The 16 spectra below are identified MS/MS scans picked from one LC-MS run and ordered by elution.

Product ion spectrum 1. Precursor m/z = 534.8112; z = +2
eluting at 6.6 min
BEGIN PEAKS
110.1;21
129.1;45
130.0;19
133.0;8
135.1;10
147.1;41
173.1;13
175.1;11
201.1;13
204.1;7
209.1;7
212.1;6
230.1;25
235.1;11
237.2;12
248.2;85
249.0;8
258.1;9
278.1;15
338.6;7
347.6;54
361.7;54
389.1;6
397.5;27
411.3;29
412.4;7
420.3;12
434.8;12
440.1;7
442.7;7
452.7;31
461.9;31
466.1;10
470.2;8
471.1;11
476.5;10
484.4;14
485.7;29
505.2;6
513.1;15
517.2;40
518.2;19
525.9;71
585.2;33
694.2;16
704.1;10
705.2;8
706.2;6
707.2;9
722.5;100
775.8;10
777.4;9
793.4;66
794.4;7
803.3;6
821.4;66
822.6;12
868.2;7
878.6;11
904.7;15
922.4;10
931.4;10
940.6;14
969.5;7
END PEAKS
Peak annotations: y1 at 147.1 | y2 at 248.2 | y4 at 484.4 | y7^2 at 434.8 | y8 at 969.5 | b2 at 201.1 | b4 at 470.2 | b5 at 585.2 | b6 at 722.5 | b6^2 at 361.7 | b7 at 821.4 | b7^2 at 411.3 | b8 at 922.4 | b8^2 at 461.9 | y1-18 at 129.1 | y2-18 at 230.1 | b7-18 at 803.3 | a2 at 173.1 | prec-18^2 at 525.9 | imm(H) at 110.1 | b7 13C at 822.6
Putative IDs:
* VTIRDHVTK - 99%
PTMs: none
Formula: C46H81N15O14
Bonds covered: 7 of 8
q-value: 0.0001
Protein match: Centrosomal protein of 170 kDa (CEP170, Q5SW79)
Position in protein: 292-300

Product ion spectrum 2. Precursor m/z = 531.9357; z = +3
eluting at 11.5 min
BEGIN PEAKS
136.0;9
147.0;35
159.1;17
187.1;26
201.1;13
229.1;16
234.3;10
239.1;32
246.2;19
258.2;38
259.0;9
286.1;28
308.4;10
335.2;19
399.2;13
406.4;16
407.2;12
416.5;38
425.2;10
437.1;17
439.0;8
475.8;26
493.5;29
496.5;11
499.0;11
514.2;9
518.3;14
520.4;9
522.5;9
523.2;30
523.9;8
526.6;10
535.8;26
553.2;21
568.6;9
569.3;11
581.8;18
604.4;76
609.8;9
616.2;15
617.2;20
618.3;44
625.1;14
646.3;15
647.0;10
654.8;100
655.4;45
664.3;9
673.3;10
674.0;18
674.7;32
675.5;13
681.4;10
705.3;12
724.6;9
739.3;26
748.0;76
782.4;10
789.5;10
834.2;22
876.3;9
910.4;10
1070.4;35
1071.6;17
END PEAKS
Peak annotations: y1 at 147.0 | y2 at 246.2 | y5 at 553.2 | y6 at 681.4 | y7 at 782.4 | y8 at 910.4 | y9 at 1070.4 | y9^2 at 535.8 | y10^2 at 604.4 | y11^2 at 654.8 | y12^2 at 748.0 | b2 at 286.1 | b10^2 at 618.3 | b11^2 at 674.7 | b12^2 at 724.6 | y2-17 at 229.1 | y4-17 at 399.2 | y6-17 at 664.3 | a2 at 258.2 | imm(W) at 159.1 | y9 13C at 1071.6
Putative IDs:
* VWTHC[Carbamidomethyl]QTQHGIVK - 99%
PTMs: carbamidomethylation on C5
Formula: C70H108N22O19S
Bonds covered: 11 of 12
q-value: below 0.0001
Protein match: Zinc finger and BTB domain-containing protein 21 (ZBTB21, Q9ULJ3)
Position in protein: 590-602

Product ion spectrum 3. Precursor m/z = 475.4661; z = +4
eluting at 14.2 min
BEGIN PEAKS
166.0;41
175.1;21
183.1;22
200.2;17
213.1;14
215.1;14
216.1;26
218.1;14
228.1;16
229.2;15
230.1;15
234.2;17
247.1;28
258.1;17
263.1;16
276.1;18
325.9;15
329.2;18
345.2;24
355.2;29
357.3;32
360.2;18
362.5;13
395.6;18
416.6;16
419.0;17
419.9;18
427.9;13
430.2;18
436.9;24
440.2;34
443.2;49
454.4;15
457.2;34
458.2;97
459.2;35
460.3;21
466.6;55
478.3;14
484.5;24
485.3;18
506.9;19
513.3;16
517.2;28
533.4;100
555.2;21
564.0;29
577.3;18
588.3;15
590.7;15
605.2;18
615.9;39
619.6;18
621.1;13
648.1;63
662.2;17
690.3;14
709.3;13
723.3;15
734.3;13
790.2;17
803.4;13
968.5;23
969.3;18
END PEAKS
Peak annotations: y2 at 234.2 | y4 at 419.0 | y9^2 at 517.2 | y11^2 at 619.6 | y12^2 at 648.1 | b2 at 228.1 | b3 at 357.3 | b4 at 458.2 | b5 at 605.2 | b6 at 662.2 | b7^2 at 360.2 | y2-18 at 216.1 | b4-18 at 440.2 | b5-17 at 588.3 | a2 at 200.2 | a3 at 329.2 | b4 13C at 459.2
Putative IDs:
* RAETFGGFDSHQM[Oxidation]NASK - 99%
PTMs: oxidation on M13
Formula: C79H119N25O28S
Bonds covered: 9 of 16
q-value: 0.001
Protein match: A-kinase anchor protein 13 (AKAP13, Q12802)
Position in protein: 2464-2480

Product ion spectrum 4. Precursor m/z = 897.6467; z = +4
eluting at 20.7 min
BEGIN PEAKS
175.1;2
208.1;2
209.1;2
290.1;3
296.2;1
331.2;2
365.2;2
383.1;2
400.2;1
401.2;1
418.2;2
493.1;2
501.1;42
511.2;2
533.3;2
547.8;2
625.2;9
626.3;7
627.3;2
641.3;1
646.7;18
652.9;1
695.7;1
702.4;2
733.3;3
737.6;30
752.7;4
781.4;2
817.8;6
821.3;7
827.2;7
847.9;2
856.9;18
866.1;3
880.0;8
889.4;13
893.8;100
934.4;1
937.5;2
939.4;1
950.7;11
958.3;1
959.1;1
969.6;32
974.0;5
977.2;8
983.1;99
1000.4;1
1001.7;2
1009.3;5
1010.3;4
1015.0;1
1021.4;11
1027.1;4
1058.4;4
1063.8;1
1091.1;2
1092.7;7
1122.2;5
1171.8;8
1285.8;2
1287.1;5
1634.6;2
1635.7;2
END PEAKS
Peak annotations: y1 at 175.1 | y4 at 533.3 | y8^2 at 501.1 | y15^2 at 856.9 | y17^3 at 646.7 | y19^2 at 1091.1 | b2-17 at 209.1 | b4-17 at 383.1 | b6-18 at 625.2
Putative IDs:
* QPSSQDPPDASHC[Carbamidomethyl]EDPQAHTVTSDPVRDTQER - 90%
PTMs: carbamidomethylation on C13
Formula: C144H223N47O59S
Bonds covered: 6 of 31
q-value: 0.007
Protein match: A-kinase anchor protein 13 (AKAP13, Q12802)
Position in protein: 697-728

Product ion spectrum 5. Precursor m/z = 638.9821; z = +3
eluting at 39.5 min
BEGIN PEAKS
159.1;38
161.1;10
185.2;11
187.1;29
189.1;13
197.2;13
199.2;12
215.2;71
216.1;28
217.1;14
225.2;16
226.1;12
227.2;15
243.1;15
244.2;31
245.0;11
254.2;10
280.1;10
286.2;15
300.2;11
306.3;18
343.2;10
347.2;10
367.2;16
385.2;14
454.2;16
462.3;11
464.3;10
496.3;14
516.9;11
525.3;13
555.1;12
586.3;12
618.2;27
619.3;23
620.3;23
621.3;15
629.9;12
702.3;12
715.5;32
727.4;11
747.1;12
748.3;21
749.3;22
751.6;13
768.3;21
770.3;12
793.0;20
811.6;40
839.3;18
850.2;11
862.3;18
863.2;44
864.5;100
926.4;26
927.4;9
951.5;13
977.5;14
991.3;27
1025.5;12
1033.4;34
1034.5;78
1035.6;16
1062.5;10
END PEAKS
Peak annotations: y2 at 244.2 | y4 at 454.2 | y5 at 525.3 | y7 at 768.3 | y8 at 839.3 | y9 at 926.4 | y10 at 1025.5 | y13^2 at 715.5 | b2 at 189.1 | b3 at 286.2 | a2 at 161.1 | y9 13C at 927.4
Putative IDs:
* STPSLPC[Carbamidomethyl]M[Oxidation]VSAQDAPLPK - 90%
PTMs: carbamidomethylation on C7 and oxidation on M8
Formula: C81H135N21O28S2
Bonds covered: 10 of 17
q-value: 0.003
Protein match: A-kinase anchor protein 13 (AKAP13, Q12802)
Position in protein: 1226-1243

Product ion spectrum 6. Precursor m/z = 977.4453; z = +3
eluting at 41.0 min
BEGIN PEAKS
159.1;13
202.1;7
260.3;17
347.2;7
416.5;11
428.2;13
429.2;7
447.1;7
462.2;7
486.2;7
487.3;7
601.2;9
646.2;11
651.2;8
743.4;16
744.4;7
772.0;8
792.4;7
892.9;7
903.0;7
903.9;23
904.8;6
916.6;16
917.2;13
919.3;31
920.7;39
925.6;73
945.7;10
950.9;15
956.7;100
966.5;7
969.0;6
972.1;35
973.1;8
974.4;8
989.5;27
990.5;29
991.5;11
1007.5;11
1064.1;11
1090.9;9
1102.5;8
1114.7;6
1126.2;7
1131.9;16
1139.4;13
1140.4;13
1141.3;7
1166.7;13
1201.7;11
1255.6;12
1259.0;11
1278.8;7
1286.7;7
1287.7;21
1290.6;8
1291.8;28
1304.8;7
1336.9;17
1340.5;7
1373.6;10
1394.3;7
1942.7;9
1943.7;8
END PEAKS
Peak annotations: y2 at 260.3 | y4 at 416.5 | y5 at 487.3 | y11 at 1201.7 | y20^2 at 1064.1 | y25^2 at 1373.6 | b4 at 462.2 | b8 at 919.3 | b24^2 at 1286.7 | y24-18^2 at 1290.6
Putative IDs:
* NAFERGEDPLAGDQNDHDM[Oxidation]DSIAGVLK - 90%
PTMs: oxidation on M19
Formula: C121H188N36O47S
Bonds covered: 9 of 26
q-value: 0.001
Protein match: SLIT-ROBO Rho GTPase-activating protein 2 (SRGAP2, O75044)
Position in protein: 540-566

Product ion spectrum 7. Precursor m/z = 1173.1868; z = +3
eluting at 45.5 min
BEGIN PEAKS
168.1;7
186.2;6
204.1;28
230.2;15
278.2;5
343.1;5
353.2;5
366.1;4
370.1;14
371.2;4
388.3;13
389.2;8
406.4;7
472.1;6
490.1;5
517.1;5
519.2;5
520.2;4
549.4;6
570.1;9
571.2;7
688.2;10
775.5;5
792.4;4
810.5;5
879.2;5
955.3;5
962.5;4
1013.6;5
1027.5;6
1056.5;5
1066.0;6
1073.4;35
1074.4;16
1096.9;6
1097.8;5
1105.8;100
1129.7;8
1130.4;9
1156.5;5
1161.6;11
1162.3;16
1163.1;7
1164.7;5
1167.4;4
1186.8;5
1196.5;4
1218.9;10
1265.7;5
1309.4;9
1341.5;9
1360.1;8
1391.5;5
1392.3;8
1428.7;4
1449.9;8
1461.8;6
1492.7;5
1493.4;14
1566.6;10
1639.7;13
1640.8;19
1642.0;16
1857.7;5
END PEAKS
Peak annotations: y2 at 278.2 | y3 at 406.4 | y3^2 at 204.1 | y4 at 519.2 | y6^2 at 353.2 | y7 at 792.4 | y8 at 879.2 | y15 at 1639.7 | y17^2 at 962.5 | y19^2 at 1056.5 | y21^2 at 1161.6 | y26^2 at 1391.5 | b2 at 230.2 | b12 at 1196.5 | b13 at 1309.4 | b15 at 1493.4 | y6-17 at 688.2 | b4-18 at 370.1 | b5-18 at 517.1 | b21-17^2 at 1073.4 | b4 or y3-18 at 388.3 | prec-18^3 at 1167.4 | b4-18 13C at 371.2
Putative IDs:
* NDGTFSDTSSAIIPSTHM[Oxidation]PDANSEFSSGEIQMK - 90%
PTMs: oxidation on M18
Formula: C146H225N39O58S2
Bonds covered: 14 of 32
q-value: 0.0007
Protein match: Rab11 family-interacting protein 2 (RAB11FIP2, Q7L804)
Position in protein: 176-208

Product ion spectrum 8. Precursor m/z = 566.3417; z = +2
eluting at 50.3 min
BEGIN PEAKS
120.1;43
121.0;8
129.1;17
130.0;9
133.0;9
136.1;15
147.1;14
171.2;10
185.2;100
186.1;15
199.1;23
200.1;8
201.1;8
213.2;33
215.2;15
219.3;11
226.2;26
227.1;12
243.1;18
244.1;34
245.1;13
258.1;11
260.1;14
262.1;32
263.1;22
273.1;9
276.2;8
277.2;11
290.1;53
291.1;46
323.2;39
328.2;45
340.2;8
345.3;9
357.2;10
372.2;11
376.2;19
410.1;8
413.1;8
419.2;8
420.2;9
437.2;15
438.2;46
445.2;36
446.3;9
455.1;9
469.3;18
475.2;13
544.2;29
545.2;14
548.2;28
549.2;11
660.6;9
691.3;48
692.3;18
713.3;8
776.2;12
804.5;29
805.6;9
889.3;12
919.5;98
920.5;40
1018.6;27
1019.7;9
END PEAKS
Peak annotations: y1 at 147.1 | y2 at 260.1 | y4 at 445.2 | y5 at 544.2 | y6 at 691.3 | y7 at 804.5 | y8 at 919.5 | y9 at 1018.6 | b2 at 213.2 | b3 at 328.2 | y1-18 at 129.1 | a2 at 185.2 | a4 at 413.1 | imm(F) at 120.1 | y4 13C at 446.3 | y5 13C at 545.2 | y6 13C at 692.3 | y7 13C at 805.6 | y8 13C at 920.5 | y9 13C at 1019.7
Putative IDs:
* IVDLFVGQLK - 99%
PTMs: none
Formula: C54H90N12O14
Bonds covered: 8 of 9
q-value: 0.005
Protein match: Ubiquitin carboxyl-terminal hydrolase 21 (USP21, Q9UK80)
Position in protein: 370-379

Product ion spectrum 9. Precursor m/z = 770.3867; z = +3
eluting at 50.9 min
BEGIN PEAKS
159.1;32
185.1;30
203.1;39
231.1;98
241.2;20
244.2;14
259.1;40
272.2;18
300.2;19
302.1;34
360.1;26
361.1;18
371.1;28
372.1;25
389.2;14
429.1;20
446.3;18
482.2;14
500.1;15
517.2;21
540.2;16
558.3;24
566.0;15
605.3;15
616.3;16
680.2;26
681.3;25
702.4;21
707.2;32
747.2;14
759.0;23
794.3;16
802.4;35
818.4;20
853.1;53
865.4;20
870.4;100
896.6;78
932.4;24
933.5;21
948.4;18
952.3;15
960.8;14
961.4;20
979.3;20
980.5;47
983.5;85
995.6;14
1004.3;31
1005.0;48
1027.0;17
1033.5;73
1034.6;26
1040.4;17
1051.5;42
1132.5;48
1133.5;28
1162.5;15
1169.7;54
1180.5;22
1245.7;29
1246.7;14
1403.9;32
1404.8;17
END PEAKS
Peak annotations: y5 at 616.3 | y7 at 818.4 | y8 at 932.4 | y9 at 1033.5 | y10 at 1132.5 | y11 at 1245.7 | y13 at 1403.9 | y13^2 at 702.4 | y14^2 at 759.0 | y15^2 at 802.4 | y16^2 at 853.1 | y17^2 at 896.6 | y18^2 at 961.4 | y19^2 at 1005.0 | y20^2 at 1040.4 | b2 at 231.1 | b3 at 302.1 | b4 at 389.2 | b6 at 605.3 | b4-18 at 371.1 | b5-18 at 500.1 | a2 at 203.1 | y9 13C at 1034.6 | y10 13C at 1133.5 | y11 13C at 1246.7 | y13 13C at 1404.8
Putative IDs:
* DDASESTSLSALVTNSDLSLRK - 99%
PTMs: none
Formula: C94H161N27O40
Bonds covered: 14 of 21
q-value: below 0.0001
Protein match: FGFR1 oncogene partner 2 (FGFR1OP2, Q9NVK5)
Position in protein: 231-252

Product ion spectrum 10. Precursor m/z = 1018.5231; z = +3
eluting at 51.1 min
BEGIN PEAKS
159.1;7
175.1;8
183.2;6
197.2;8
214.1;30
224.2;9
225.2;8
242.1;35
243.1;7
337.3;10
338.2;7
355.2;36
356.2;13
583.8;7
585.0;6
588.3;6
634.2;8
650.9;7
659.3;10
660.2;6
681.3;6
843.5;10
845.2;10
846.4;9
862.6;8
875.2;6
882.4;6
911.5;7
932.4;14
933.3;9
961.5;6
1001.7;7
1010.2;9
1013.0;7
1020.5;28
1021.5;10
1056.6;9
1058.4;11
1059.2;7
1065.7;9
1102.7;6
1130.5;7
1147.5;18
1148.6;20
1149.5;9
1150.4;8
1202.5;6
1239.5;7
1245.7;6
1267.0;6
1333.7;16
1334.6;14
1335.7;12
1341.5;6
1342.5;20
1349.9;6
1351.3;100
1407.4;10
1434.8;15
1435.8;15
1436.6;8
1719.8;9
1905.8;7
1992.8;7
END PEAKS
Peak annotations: y1 at 175.1 | y5 at 588.3 | y6 at 659.3 | y8 at 845.2 | y9 at 932.4 | y11 at 1147.5 | y12 at 1333.7 | y13 at 1434.8 | b2 at 242.1 | b3 at 355.2 | y11-17 at 1130.5 | b2-18 at 224.2 | b3-18 at 337.3 | a2 at 214.1 | imm(W) at 159.1 | y9 13C at 933.3 | y12 13C at 1334.6 | y13 13C at 1435.8
Putative IDs:
* QLLPLSSSVHSSVGQVTWQSSGEASNLVR - 90%
PTMs: none
Formula: C131H213N39O45
Bonds covered: 10 of 28
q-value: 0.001
Protein match: Microtubule-associated serine/threonine-protein kinase 2 (MAST2, Q6P0Q8)
Position in protein: 111-139

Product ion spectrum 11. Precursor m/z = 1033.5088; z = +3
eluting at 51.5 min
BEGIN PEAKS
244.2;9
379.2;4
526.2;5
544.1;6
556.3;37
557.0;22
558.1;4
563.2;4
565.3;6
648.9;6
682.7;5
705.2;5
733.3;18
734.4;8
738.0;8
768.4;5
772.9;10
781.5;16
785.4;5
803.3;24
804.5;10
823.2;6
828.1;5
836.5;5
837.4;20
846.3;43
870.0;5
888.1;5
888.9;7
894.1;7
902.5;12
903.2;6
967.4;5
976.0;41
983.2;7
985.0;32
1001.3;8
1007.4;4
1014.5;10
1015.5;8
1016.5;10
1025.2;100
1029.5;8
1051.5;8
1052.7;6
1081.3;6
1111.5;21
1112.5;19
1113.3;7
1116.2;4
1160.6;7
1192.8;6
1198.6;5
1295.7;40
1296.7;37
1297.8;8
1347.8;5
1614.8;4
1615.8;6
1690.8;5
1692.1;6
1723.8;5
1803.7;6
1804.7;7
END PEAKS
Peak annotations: y7 at 733.3 | y10 at 1014.5 | y11 at 1111.5 | y11^2 at 556.3 | y12 at 1198.6 | y13 at 1295.7 | b8 at 803.3 | b10 at 1029.5 | b14^2 at 738.0 | b15^2 at 781.5 | b16 at 1690.8 | b17 at 1803.7 | b17^2 at 902.5 | b29^3 at 985.0 | y5-18^2 at 244.2 | b8-18 at 785.4 | y8 or b16^2 at 846.3 | y7 13C at 734.4 | b8 13C at 804.5 | y10 13C at 1015.5 | y13 13C at 1296.7 | b17 13C at 1804.7
Putative IDs:
* HSHTIGGLPESDDQSELPSPPALPMSLSAK - 90%
PTMs: none
Formula: C133H212N36O47S
Bonds covered: 11 of 29
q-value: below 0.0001
Protein match: Neuron navigator 1 (NAV1, Q8NEY1)
Position in protein: 963-992

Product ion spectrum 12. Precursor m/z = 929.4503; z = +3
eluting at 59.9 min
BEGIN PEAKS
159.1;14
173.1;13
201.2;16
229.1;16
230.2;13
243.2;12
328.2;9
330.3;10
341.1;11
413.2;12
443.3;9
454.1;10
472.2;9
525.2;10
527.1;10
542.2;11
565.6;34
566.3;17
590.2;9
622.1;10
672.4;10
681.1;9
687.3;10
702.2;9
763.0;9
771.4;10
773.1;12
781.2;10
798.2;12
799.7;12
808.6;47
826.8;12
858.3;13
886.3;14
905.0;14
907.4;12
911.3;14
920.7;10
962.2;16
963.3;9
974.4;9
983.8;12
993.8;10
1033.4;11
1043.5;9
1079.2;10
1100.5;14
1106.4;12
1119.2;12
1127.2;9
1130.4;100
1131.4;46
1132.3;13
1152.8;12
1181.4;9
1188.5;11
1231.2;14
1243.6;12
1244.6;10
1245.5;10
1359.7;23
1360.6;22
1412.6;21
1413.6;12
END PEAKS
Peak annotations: y9 at 962.2 | y10 at 1033.4 | y11 at 1130.4 | y11^2 at 565.6 | y12 at 1243.6 | b2 at 229.1 | b5 at 542.2 | b6 at 702.2 | b8 at 886.3 | a8 at 858.3 | y9 13C at 963.3 | y11 13C at 1131.4 | y12 13C at 1244.6
Putative IDs:
* EVLEAC[Carbamidomethyl]ALNDDLSILPAGDQTEVGEK - 90%
PTMs: carbamidomethylation on C6
Formula: C117H192N30O46S
Bonds covered: 8 of 25
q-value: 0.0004
Protein match: ATP-binding cassette sub-family C member 10 (ABCC10, Q5T3U5)
Position in protein: 697-722

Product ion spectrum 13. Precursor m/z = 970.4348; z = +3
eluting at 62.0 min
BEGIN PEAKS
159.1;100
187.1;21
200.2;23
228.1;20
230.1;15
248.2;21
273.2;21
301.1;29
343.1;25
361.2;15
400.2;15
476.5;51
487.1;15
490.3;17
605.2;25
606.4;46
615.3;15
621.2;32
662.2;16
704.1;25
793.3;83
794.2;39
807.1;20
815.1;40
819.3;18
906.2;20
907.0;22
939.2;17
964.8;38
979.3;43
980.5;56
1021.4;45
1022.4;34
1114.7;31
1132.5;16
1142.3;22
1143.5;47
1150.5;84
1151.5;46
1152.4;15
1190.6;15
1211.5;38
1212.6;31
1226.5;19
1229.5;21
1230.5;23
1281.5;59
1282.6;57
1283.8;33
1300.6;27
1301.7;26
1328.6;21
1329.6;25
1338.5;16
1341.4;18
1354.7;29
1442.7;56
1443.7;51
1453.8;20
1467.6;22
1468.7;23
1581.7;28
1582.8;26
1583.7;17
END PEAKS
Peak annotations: y2 at 248.2 | y3 at 361.2 | y5 at 605.2 | y7 at 819.3 | y9 at 1021.4 | y10 at 1150.5 | y11 at 1281.5 | y12 at 1467.6 | y13 at 1581.7 | b5 at 621.2 | b7 at 793.3 | b8 at 979.3 | b10 at 1229.5 | b10^2 at 615.3 | b11 at 1328.6 | b12 at 1442.7 | b13^2 at 815.1 | y2-18 at 230.1 | y3-18 at 343.1 | y10-18 at 1132.5 | b10-18 at 1211.5 | a11 at 1300.6 | b8^2 or b4-18 at 490.3 | imm(W) at 159.1 | b7 13C at 794.2 | y9 13C at 1022.4 | y10 13C at 1151.5 | b10-18 13C at 1212.6 | y11 13C at 1282.6 | b12 13C at 1443.7 | y12 13C at 1468.7 | y13 13C at 1582.8
Putative IDs:
* RSTYLGDWYSVNWMEDSDVEDLTK - 99%
PTMs: none
Formula: C128H185N31O45S
Bonds covered: 13 of 23
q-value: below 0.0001
Protein match: Legumain (LGMN, Q99538)
Position in protein: 225-248

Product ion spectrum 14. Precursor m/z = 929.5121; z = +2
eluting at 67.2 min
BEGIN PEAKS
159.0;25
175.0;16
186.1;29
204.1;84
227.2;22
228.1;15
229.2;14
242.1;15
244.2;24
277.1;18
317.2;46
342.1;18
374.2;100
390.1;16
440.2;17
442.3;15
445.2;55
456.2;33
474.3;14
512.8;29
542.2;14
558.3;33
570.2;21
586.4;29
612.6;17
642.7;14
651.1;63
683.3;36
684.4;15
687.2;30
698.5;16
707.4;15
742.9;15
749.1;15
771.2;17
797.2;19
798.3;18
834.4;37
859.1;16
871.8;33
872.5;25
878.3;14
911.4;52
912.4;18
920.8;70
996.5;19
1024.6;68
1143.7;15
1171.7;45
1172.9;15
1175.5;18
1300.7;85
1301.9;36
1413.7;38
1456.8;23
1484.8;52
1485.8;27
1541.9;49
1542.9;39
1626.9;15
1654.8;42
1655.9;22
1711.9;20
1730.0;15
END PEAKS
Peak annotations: y2 at 204.1 | y3 at 317.2 | y4 at 374.2 | y5 at 445.2 | y6 at 558.3 | y7 at 687.2 | y8 at 834.4 | y9^2 at 474.3 | y11 at 1175.5 | b5 at 570.2 | b6 at 683.3 | b8 at 911.4 | b8^2 at 456.2 | b9 at 1024.6 | b9^2 at 512.8 | b10 at 1171.7 | b10^2 at 586.4 | b11 at 1300.7 | b11^2 at 651.1 | b12 at 1413.7 | b12^2 at 707.4 | b13 at 1484.8 | b13^2 at 742.9 | b14 at 1541.9 | b15 at 1654.8 | b16 at 1711.9 | y2-18 at 186.1 | b4-17 at 440.2 | a2 at 244.2 | a5 at 542.2 | a15 at 1626.9 | prec-18^2 at 920.8 | b6 13C at 684.4 | b8 13C at 912.4 | b13 13C at 1485.8 | b14 13C at 1542.9 | b15 13C at 1655.9
Putative IDs:
* DRANLINNIFELAGLGK - 99%
PTMs: none
Formula: C82H136N24O25
Bonds covered: 11 of 16
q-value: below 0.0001
Protein match: Leucyl-cystinyl aminopeptidase (LNPEP, Q9UIQ6)
Position in protein: 727-743

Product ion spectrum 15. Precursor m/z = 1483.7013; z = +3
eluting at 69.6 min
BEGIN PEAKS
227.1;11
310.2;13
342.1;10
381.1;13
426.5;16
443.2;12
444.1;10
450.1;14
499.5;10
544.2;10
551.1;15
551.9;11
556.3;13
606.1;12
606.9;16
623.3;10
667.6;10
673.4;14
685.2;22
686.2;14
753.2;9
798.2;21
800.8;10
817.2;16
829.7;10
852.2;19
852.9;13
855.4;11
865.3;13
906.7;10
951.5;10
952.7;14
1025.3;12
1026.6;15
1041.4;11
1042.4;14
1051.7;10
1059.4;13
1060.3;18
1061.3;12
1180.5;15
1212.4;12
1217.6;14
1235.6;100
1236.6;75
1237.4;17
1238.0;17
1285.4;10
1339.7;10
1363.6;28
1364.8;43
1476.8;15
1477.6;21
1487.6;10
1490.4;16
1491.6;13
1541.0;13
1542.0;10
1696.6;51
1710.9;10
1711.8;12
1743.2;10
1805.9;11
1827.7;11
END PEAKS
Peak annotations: y3 at 450.1 | y4 at 551.1 | y7 at 865.3 | y8 at 1025.3 | y10 at 1235.6 | y11 at 1363.6 | y12 at 1476.8 | y14 at 1710.9 | y17^2 at 1026.6 | y27^2 at 1541.0 | b5 at 556.3 | b6 at 685.2 | b7 at 798.2 | b9 at 1059.4 | b27^2 at 1487.6 | y10-18 at 1217.6 | b9-18 at 1041.4 | prec-18^3 at 1477.6 | y10 13C at 1236.6 | y14 13C at 1711.8
Putative IDs:
* EILAEELC[Carbamidomethyl]TPPDPGAAFVVVEC[Carbamidomethyl]PDESFIQPIC[Carbamidomethyl]ENATFQR - 90%
PTMs: carbamidomethylation on C8, carbamidomethylation on C22 and carbamidomethylation on C32
Formula: C195H298N48O65S3
Bonds covered: 14 of 38
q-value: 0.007
Protein match: Zinc phosphodiesterase ELAC protein 2 (ELAC2, Q9BQ52)
Position in protein: 290-328

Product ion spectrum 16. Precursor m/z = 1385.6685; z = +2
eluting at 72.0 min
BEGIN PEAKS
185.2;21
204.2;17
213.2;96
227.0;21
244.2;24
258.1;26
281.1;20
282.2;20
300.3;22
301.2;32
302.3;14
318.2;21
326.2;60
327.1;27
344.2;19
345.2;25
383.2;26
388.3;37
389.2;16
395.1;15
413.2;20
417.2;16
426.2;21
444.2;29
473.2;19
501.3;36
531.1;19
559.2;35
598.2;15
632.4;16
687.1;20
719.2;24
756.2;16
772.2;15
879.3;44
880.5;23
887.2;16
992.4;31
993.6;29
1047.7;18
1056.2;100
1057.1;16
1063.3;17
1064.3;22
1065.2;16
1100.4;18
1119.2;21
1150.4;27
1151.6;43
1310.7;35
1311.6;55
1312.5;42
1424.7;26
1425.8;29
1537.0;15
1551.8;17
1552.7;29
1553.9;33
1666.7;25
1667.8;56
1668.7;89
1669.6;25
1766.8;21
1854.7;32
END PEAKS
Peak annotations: y2 at 244.2 | y3 at 301.2 | y4 at 388.3 | y5 at 501.3 | y6 at 632.4 | y7 at 719.2 | y8 at 879.3 | y9 at 992.4 | y10 at 1063.3 | y11 at 1150.4 | y12 at 1310.7 | y14 at 1551.8 | y15 at 1666.7 | b2 at 213.2 | b3 at 326.2 | b4 at 473.2 | y2-17 at 227.0 | a2 at 185.2
Putative IDs:
* VLIFTSPC[Carbamidomethyl]SVDQLC[Carbamidomethyl]SALC[Carbamidomethyl]SMLSGPK - 99%
PTMs: carbamidomethylation on C8, carbamidomethylation on C14 and carbamidomethylation on C18
Formula: C118H196N30O38S4
Bonds covered: 16 of 24
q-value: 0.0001
Protein match: Tuberin (TSC2, P49815)
Position in protein: 721-745

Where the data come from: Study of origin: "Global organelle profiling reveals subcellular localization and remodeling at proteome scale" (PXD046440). Species listed for the study: Homo sapiens and Human coronavirus OC43. The study maps the subcellular location of human proteins by immuno-capture of organelles and subcellular structures from HEK293 cells carrying CRISPR-introduced endogenous tags, followed by mass spectrometry. It also profiles how protein localization changes after infection with coronavirus OC43. A centrifugation-based nuclear/organelle/cytosol fractionation complements the immunoprecipitations. Digest: trypsin. Instrument: Orbitrap Fusion Lumos; fragmentation: HCD. Fragment masses are of low resolution, good to about 0.5 m/z.